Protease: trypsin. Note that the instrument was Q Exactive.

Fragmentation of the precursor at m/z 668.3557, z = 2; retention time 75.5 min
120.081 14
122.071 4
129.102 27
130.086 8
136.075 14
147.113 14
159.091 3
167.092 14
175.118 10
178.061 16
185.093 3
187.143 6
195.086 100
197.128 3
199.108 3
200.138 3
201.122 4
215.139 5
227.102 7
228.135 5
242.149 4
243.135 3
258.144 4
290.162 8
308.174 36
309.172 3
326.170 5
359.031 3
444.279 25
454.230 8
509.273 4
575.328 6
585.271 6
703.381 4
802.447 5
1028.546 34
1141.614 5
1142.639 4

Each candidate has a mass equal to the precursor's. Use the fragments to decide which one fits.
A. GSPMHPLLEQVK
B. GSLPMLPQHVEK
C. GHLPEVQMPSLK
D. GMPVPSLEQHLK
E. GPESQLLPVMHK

Answer: C, GHLPEVQMPSLK. In terms of matched b and y ions, the counts are 1 for A, 2 for B, 9 for C, 1 for D and 1 for E.

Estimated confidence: 99%
Fragment assignments:
| m/z | ion |
|---|---|
| 195.086 | b2 |
| 308.174 | b3 |
| 1028.546 | y9 |
| 129.102 | y1-H2O |
| 444.279 | y4 |
| 147.113 | y1 |
| 167.092 | a2 |
| 130.086 | y1-NH3 |
| 454.230 | int(PEVQ) |
| 290.162 | b3-H2O |
| 227.102 | int(PE) |
| 585.271 | int(PEVQM) |
| 575.328 | y5 |
| 326.170 | int(PEV) |
| 1141.614 | y10 |
| 228.135 | int(VQ) |
| 802.447 | y7 |
| 201.122 | int(SL) |
| 703.381 | y6 |
| 185.093 | int(PS) |
| 200.138 | int(VQ-CO) |
| 199.108 | int(PE-CO) |